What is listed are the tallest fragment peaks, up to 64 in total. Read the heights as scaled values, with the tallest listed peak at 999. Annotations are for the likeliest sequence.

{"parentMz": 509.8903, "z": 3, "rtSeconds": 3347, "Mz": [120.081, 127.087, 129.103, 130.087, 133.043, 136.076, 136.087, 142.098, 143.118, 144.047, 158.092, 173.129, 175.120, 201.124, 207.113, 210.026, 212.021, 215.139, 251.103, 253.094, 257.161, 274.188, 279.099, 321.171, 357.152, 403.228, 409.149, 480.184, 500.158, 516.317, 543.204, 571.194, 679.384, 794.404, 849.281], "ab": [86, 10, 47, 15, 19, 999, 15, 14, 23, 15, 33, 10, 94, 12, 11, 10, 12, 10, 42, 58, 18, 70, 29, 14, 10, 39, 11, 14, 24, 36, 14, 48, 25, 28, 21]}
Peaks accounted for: 175.120 y1; 274.188 y2; 403.228 y3; 516.317 y4; 679.384 y5; 794.404 y6; 253.094 b2; 500.158 b4; 571.194 b5; 849.281 b7; 158.092 y1-NH3; 257.161 y2-NH3; 543.204 a5; 251.103 int. YD-CO; 279.099 int. YD; 133.043 imm C(cam); 136.076 imm Y
Matches:
- HDSC(+57.02)AYDYLEVR | confident
Modifications: carbamidomethylation on C4; Elemental formula: C65H94N18O23S; Monoisotopic mass: 1526.6460 Da; Precursor error: +2.0 ppm; Matched intensity: 82%; Bond coverage: 9 of 11; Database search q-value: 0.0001; Measured neutral mass: 1526.649 Da; Order not shown by the fragments: H1-D2, S3-C4

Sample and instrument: The sample comes from Homo sapiens. Cell lysates (NP-40 buffer) or concentrated serum-free medium; TCA/acetone precipitation, RapiGest, reduction/alkylation, Trypsin/LysC digestion, C18 StageTip cleanup; label-free nano-LC-MS/MS on Q Exactive. Proteolysis: trypsin. Which instrument and fragmentation? Q Exactive and HCD.